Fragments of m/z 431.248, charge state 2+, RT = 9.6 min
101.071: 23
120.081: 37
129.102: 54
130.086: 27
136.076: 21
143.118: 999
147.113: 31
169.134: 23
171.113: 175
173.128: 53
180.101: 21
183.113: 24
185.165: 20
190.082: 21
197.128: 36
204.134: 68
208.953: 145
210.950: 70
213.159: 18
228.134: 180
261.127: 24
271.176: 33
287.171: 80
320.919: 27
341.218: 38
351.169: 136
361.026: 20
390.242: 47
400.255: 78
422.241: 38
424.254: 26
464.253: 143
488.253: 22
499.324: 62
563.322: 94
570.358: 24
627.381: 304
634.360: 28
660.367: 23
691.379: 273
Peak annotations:
y1 147.113
y2 204.134
y3 351.169
y4 464.253
y5 563.322
y6 634.360
y7 691.379
b2 171.113
b3 228.134
y1-H2O 129.102
y1-NH3 130.086
y3-CH4SO 287.171
y4-CH4SO 400.255
y5-CH4SO 499.324
y6-CH4SO 570.358
y7-CH4SO 627.381
a2 143.118
parent-H2O²⁺ 422.241
internal VL-CO 185.165
internal VL 213.159
internal LM(ox) 261.127
internal IGAV 341.218
Proposed peptide: GIGAVLM(ox)GK
Probability correct: 0.99
Formula: C37H68N10O11S
Backbone bonds with an ion: 7 of 8
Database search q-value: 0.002
Protein: Large ribosomal subunit protein uL10 (rplp0, P22685)

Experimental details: The study covers Dictyostelium discoideum and Salmonella enterica subsp. enterica serovar Typhimurium str. 14028S. Sample conditions: fraction: gel slice 6. Enzyme: trypsin. Data were collected with HCD fragmentation on Q Exactive.